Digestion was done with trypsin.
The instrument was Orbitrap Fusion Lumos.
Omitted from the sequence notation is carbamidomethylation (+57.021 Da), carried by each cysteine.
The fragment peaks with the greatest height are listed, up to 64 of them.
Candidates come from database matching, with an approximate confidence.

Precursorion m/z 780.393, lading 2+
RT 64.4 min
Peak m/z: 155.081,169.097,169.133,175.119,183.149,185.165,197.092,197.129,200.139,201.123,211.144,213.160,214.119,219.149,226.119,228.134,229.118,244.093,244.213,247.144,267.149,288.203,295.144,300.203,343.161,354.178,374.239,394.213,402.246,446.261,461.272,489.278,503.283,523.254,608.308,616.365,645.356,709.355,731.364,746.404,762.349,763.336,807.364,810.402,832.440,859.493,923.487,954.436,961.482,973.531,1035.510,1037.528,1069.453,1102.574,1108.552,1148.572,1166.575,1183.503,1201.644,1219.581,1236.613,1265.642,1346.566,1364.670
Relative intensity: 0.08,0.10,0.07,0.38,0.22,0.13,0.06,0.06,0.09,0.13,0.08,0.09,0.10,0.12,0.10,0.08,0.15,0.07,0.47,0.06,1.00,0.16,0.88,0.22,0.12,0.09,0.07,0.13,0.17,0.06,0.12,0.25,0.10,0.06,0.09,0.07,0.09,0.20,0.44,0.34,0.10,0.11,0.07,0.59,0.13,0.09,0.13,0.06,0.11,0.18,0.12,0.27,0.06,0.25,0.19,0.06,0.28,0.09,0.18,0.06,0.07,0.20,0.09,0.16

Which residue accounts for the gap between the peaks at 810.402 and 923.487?
Measured gap 113.085 versus residue mass 113.084: a match to leucine or isoleucine (L/I).

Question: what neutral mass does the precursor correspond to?
The calculation (m/z − 1.00728) × 2 returns 1558.771 Da.

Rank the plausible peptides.
FFVENITTM[Oxidation]SNLK
ID confidence: near certain

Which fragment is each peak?
267.149 a2, 295.144 b2, 343.161 internal VEN, 374.239 y3, 394.213 b3, 461.272 y4, 523.254 b4, 608.308 y5, 645.356 y6-CH4SO, 709.355 y6, 746.404 y7-CH4SO, 810.402 y7, 859.493 y8-CH4SO, 923.487 y8, 973.531 y9-CH4SO, 1035.510 b9-CH4SO, 1037.528 y9, 1102.574 y10-CH4SO, 1148.572 y10-H2O, 1166.575 y10, 1201.644 y11-CH4SO, 1265.642 y11

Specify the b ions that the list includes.
b2, b3 and b4.

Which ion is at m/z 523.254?
m/z 523.254 = b4; the first 4 residues (FFVE), charge 1+.

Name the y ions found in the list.
y3, y4, y5, y6, y7, y8, y9, y10 and y11.